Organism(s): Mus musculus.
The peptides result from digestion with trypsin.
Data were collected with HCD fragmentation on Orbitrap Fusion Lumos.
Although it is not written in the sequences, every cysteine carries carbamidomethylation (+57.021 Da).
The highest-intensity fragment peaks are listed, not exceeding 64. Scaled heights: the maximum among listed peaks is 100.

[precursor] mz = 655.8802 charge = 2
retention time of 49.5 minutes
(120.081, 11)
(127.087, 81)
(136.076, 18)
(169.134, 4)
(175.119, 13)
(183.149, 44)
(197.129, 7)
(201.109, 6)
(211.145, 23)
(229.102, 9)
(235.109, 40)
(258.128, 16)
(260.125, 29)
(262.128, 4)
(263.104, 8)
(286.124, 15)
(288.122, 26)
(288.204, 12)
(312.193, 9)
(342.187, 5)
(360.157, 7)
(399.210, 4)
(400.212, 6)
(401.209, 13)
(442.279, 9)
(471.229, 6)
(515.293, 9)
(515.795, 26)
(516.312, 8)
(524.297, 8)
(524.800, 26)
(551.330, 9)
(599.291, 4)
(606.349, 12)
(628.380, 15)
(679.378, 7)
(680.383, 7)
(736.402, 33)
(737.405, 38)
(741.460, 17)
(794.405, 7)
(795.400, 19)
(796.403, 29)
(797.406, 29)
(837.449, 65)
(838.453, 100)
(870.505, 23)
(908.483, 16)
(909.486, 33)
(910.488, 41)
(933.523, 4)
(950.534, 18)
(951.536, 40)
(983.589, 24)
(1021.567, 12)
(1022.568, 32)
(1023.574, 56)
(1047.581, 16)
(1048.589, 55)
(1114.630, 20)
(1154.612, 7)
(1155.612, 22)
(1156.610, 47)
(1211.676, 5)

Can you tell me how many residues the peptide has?
Residue count: 12.

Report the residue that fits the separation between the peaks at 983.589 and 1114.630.
A gap of 131.041 fits methionine (M), residue mass 131.040.

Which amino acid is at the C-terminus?
R (arginine).

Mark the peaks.
a2+ (169.134) | y1+ (175.119) | b2+ (197.129) | y2+ (288.204) | y4+ (442.279) | y11++ (606.349) | y6+ (628.380) | y7+ (741.460) | y8+ (870.505) | y9+ (983.589) | y10+ (1114.630) | y11+ (1211.676)

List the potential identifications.
VPMLELSVPGIR, 99%